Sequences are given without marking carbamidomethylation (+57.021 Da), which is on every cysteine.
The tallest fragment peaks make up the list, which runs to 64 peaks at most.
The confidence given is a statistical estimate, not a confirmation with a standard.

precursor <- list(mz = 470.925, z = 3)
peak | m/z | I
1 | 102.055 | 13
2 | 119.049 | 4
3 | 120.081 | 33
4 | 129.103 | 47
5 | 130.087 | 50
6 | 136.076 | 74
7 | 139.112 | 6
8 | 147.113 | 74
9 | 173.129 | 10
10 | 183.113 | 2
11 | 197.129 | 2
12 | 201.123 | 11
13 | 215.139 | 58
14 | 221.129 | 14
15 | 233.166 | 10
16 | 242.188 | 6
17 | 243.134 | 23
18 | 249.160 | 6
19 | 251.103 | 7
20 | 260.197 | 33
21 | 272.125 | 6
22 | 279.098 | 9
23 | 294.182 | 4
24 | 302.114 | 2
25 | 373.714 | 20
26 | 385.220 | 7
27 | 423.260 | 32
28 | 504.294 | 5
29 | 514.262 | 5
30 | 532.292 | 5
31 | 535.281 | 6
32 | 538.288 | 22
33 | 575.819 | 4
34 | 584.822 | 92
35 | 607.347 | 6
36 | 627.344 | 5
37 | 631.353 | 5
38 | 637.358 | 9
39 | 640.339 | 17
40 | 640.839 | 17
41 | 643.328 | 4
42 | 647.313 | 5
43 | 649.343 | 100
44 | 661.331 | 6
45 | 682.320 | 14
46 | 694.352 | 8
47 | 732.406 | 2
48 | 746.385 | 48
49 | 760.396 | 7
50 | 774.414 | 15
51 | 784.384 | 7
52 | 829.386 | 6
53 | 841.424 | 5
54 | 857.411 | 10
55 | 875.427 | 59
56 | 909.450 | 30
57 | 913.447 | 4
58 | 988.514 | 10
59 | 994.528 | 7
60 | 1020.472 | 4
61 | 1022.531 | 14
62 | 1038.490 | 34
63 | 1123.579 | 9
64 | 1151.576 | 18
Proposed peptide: LEVREFVDYLK (0.99)
Monoisotopic mass: 1409.7555 Da
Share of listed intensity explained: 67%
Cleavages seen: 8 of 10
Measured neutral mass: 1409.753 Da
Peak labels: 102.055 imm. E | 120.081 imm. F | 129.103 y1-H2O | 130.087 y1-NH3 | 136.076 imm. Y | 147.113 y1 | 215.139 a2 | 242.188 y2-H2O | 243.134 b2 | 251.103 int. DY-CO | 260.197 y2 | 279.098 int. DY | 385.220 int. EVR | 423.260 y3 | 514.262 int. EVRE | 532.292 int. VREF | 538.288 y4 | 575.819 y9-H2O 2+ | 584.822 y9 2+ | 627.344 b5 | 637.358 y5 | 640.339 y10-H2O 2+ | 640.839 y10-H2O 2+ isotope | 649.343 y10 2+ | 774.414 b6 | 988.514 b8 | 1123.579 a9 | 1151.576 b9

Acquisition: Sample organism: Homo sapiens. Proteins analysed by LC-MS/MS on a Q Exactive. Recorded for this sample: method: Q Exactive, LC-MS/MS. Proteolysis: trypsin. The spectra were recorded with HCD fragmentation.